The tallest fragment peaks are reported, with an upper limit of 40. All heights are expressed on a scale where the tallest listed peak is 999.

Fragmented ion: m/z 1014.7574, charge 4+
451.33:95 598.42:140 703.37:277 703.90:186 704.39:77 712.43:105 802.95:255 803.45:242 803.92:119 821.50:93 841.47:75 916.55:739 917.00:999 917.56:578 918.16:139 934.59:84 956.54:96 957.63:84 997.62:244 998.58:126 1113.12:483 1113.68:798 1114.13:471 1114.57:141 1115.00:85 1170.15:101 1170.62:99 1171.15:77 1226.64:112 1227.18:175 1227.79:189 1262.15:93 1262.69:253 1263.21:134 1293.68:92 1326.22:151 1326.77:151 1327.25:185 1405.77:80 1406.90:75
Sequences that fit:
* (tmtpro)-SAGTAELDDQIQANLPDEQVLSEEEIDENFK(tmtpro) (0.90)
Modifications: a TMTpro tag on the N-terminus and a TMTpro tag on K31
Molecular formula: C161[13C]14H277N39[15N]4O66
Calculated monoisotopic mass: 4054.9992 Da
Mass error: +0.3 ppm
Intensity explained: 37%
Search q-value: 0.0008
Measured neutral mass: 4055.000 Da
Labelled peaks:
451.33 95 y1
598.42 140 y2
703.37 277 b11 2+
703.90 186 none
704.39 77 none
712.43 105 y3
802.95 255 b13 2+
803.45 242 b6-H2O
803.92 119 none
821.50 93 b6
841.47 75 y4
916.55 739 b15 2+
917.00 999 none
917.56 578 none
918.16 139 none
934.59 84 b7
956.54 96 y5
957.63 84 none
997.62 244 none
998.58 126 none
1113.12 483 y16 2+
1113.68 798 none
1114.13 471 none
1114.57 141 none
1115.00 85 none
1170.15 101 none
1170.62 99 none
1171.15 77 none
1226.64 112 y18 2+
1227.18 175 none
1227.79 189 none
1262.15 93 y19 2+
1262.69 253 none
1263.21 134 none
1293.68 92 none
1326.22 151 y20 2+
1326.77 151 none
1327.25 185 none
1405.77 80 b11
1406.90 75 b11 iso1

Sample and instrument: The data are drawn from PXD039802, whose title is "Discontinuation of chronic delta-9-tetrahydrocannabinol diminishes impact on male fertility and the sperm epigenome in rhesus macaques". Taxon: Macaca mulatta. Sample conditions: run type: fraction series; material: seminal fluid; mixed conditions: pre-THC, moderate THC, heavy THC and post-discontinuation samples plus pooled reference. The protease here was trypsin. Which instrument? Orbitrap Fusion. Fragment masses are of low resolution, good to about 0.5 m/z.